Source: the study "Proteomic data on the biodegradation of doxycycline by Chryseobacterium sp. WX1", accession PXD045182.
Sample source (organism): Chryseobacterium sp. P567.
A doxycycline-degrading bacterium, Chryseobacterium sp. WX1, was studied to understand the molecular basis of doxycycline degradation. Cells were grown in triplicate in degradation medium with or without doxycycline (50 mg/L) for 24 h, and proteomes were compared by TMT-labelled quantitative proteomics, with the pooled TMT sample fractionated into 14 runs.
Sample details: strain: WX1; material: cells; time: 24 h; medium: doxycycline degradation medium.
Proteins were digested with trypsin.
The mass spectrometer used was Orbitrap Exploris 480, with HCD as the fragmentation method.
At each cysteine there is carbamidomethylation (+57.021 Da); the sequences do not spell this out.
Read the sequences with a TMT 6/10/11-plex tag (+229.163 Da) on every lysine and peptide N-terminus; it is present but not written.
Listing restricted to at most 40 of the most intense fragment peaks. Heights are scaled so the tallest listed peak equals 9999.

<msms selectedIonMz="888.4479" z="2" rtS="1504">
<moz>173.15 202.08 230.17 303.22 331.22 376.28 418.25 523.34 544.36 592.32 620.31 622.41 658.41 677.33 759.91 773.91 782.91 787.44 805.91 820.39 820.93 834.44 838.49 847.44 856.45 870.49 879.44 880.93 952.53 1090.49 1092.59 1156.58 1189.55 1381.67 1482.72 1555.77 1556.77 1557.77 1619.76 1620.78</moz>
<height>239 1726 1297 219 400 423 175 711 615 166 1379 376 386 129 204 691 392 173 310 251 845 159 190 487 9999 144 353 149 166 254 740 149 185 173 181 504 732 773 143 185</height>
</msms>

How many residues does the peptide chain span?
Number of residues: 12.

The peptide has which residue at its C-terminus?
It is phenylalanine (F).

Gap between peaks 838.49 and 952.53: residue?
That is a gap of 114.04, so it matches asparagine (N) (residue mass 114.04).

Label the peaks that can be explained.
523.34 = y2 +KF, 622.41 = y3 +V, 838.49 = y5 +SE, 952.53 = y6 +N, 1156.58 = y8 +GM(ox), 331.22 = b1 +T, 418.25 = b2 +S, 620.31 = b4 +SD, 677.33 = b5 +G, 805.91 = b11(2+), 1092.59 = y8-64, 1381.67 = y11-64, 1090.49 = b9-64, 1189.55 = b10-64, 303.22 = a1, 592.32 = a4, 856.45 = prec-64(2+), 879.44 = prec-18(2+), 230.17 = intact tag

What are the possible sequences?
{"TSSDGM(ox)NSEVKF": 0.99}

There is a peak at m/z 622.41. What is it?
The peak at m/z 622.41 is y3: the last 3 residues (VKF), charge 1+.

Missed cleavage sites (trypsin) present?
Missed cleavages: 1; C-terminal to K11.

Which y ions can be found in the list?
y2, y3, y5, y6 and y8.